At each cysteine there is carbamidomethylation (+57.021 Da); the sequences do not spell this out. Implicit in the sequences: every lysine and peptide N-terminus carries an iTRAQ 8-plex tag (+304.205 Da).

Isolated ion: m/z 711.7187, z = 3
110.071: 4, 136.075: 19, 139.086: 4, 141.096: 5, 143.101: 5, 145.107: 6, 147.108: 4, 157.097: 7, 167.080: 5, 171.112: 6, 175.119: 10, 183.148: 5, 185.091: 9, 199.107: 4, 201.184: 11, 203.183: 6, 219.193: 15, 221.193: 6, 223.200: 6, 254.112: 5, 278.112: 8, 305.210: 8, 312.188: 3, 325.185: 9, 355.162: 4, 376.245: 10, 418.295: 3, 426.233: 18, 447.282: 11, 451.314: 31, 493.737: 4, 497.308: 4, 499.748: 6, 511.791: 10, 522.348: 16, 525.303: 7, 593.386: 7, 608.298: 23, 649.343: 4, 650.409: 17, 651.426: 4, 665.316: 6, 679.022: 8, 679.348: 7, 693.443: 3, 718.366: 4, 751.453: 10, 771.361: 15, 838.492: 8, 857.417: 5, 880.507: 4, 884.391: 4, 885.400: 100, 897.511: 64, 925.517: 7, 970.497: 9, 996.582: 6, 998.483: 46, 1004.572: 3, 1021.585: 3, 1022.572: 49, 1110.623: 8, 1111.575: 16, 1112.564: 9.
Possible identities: not identified
Neutral mass: 2132.134 Da

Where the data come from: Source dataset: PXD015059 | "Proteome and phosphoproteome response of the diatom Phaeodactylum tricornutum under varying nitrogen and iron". Organism of origin: Phaeodactylum tricornutum. Recorded for this sample: material: cells. Cleavage enzyme: trypsin. The measurements were made on LTQ Orbitrap Velos.